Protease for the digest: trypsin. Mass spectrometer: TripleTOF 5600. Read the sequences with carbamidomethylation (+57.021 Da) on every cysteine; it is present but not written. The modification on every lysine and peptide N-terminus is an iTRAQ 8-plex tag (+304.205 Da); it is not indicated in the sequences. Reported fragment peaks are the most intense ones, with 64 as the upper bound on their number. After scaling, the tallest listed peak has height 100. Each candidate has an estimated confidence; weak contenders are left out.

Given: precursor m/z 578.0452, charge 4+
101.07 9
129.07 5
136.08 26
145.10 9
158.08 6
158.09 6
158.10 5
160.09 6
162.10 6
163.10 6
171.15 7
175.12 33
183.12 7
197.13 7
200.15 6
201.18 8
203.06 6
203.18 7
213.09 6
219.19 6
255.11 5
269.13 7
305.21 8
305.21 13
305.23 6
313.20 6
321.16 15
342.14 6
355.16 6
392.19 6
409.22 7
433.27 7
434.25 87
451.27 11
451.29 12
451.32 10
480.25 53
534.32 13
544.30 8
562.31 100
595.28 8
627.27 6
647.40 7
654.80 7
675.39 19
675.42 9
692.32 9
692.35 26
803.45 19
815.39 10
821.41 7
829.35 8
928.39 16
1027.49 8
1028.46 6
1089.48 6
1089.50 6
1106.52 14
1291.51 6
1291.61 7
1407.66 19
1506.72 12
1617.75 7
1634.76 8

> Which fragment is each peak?
m/z 175.12: y1+
m/z 409.22: y3+
m/z 480.25: y4+
m/z 595.28: y5+
m/z 692.35: y6+
m/z 1106.52: y9+
m/z 654.80: y11++
m/z 1407.66: y12+
m/z 1506.72: y13+
m/z 1634.76: y14+
m/z 434.25: b1+
m/z 562.31: b2+
m/z 675.39: b3+
m/z 803.45: b4+
m/z 158.09: y1-NH3+
m/z 321.16: y2-NH3+
m/z 392.19: y3-NH3+
m/z 1089.50: y9-NH3+
m/z 1617.75: y14-NH3+
m/z 544.30: b2-H2O+
m/z 534.32: a2+
m/z 647.40: a3+
m/z 213.09: int. PD
m/z 101.07: Q immonium
m/z 136.08: Y immonium

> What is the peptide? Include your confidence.
EQLQVVSDREEPDAAYR
Assignment confidence: 0.99

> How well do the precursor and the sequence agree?
We calculate m/z 578.0473, so the error is -3.7 ppm.